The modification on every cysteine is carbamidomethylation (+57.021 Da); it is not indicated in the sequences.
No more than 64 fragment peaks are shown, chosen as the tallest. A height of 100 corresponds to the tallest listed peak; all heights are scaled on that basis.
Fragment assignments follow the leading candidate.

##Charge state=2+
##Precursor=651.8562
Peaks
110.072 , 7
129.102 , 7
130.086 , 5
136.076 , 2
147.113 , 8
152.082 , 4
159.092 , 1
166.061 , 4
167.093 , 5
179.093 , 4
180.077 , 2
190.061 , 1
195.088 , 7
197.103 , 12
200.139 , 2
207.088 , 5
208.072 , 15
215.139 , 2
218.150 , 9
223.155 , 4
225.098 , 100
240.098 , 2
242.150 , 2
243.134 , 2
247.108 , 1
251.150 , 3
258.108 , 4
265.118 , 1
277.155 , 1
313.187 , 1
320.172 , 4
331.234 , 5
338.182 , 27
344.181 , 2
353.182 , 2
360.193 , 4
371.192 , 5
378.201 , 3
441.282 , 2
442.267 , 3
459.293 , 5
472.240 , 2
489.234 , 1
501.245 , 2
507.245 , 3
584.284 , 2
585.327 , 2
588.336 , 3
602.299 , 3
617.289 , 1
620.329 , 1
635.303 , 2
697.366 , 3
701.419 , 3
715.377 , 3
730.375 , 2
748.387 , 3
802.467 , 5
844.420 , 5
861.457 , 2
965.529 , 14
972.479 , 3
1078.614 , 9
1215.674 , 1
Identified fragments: y1 +K (147.113), y2 +A (218.150), y3 +L (331.234), y4 +Q (459.293), y5 +E (588.336), y6 +L (701.419), y7 +T (802.467), y8 +Y (965.529), y9 +I (1078.614), y10 +H (1215.674), b2 +SH (225.098), b3 +I (338.182), b4 +Y (501.245), b5 +T (602.299), b6 +L (715.377), b7 +E (844.420), b8 +Q (972.479), y1-H2O (129.102), y1-NH3 (130.086), y2-H2O (200.139), y4-H2O (441.282), y4-NH3 (442.267), b2-H2O (207.088), b3-H2O (320.172), b5-H2O (584.284), b6-H2O (697.366), a2 (197.103), internal TL (215.139), internal HI-CO (223.155), internal EQ-H2O (240.098), internal QL (242.150), internal LE (243.134), internal YT-H2O (247.108), internal HI (251.150), internal EQ (258.108), internal YT (265.118), internal IY (277.155), internal QLA (313.187), internal TLE (344.181), internal LEQ-H2O (353.182), internal IYT-H2O (360.193), internal LEQ (371.192), internal IYT (378.201), internal TLEQ (472.240), internal YTLE (507.245), immonium H (110.072), immonium Y (136.076)
Likeliest peptide: SHIYTLEQLAK, 0.99
Modified residues: none | Intensity explained: 84% | From protein: Deoxyribodipyrimidine photo-lyase (LOC118282024, A0A9R0ETD8) | Position in protein: 434-444 | Taxon: Spodoptera frugiperda | Observed mass: 1301.698 Da | Order not shown by the fragments: none

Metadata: The study covers Spodoptera frugiperda and Trichoplusia ni. Recorded for this sample: strain: Sf21; material: cells; extract: tryptic peptides, high pH reversed-phase prefractionated; method: MaxQuant Andromeda peak list, HCD FTMS. Enzymatic digestion was performed using trypsin. Fragment peaks have been charge-reduced to 1+ wherever their charge could be determined.